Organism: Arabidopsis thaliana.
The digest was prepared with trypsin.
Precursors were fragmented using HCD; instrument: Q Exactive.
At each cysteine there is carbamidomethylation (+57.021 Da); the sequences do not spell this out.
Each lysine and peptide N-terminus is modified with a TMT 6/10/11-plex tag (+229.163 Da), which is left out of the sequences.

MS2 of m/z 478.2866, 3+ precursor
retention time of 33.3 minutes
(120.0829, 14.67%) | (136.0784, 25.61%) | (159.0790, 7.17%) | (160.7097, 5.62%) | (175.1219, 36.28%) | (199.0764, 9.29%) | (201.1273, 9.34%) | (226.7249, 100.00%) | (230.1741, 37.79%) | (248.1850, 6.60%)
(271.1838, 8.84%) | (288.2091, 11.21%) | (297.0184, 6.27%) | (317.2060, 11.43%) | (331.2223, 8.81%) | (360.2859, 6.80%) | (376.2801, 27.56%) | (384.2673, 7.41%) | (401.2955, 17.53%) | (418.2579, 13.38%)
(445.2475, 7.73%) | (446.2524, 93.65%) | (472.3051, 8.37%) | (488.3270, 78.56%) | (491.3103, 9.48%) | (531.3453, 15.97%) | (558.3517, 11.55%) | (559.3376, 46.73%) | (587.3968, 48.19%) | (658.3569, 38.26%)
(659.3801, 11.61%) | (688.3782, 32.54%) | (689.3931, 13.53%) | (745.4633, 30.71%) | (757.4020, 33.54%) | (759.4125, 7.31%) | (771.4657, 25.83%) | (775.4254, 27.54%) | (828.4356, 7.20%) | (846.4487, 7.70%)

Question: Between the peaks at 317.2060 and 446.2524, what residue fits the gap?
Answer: Delta = 129.0464; match: glutamate (E) (residue mass 129.0426).

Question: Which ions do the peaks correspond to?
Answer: 175.1219 [y1 +R], 288.2091 [y2 +L], 401.2955 [y3 +L], 488.3270 [y4 +S], 587.3968 [y5 +V], 745.4633 [y7 +SA], 317.2060 [b1 +S], 446.2524 [b2 +E], 559.3376 [b3 +I], 688.3782 [b4 +E], 775.4254 [b5 +S], 846.4487 [b6 +A], 271.1838 [y2-NH3], 384.2673 [y3-NH3], 757.4020 [b5-H2O], 828.4356 [b6-H2O], 418.2579 [a2], 531.3453 [a3], 159.0790 [internal SA], 201.1273 [internal SL], 230.1741 [whole tag], 689.3931 [b4 M+1]

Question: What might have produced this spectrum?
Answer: {"SEIESAVSLLR": 0.99}

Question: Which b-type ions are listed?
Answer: b1, b2, b3, b4, b5 and b6.

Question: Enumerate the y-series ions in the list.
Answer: y1, y2, y3, y4, y5 and y7.

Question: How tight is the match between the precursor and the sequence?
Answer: The theoretical value, m/z 478.2785, yields a relative error of +17.0 ppm.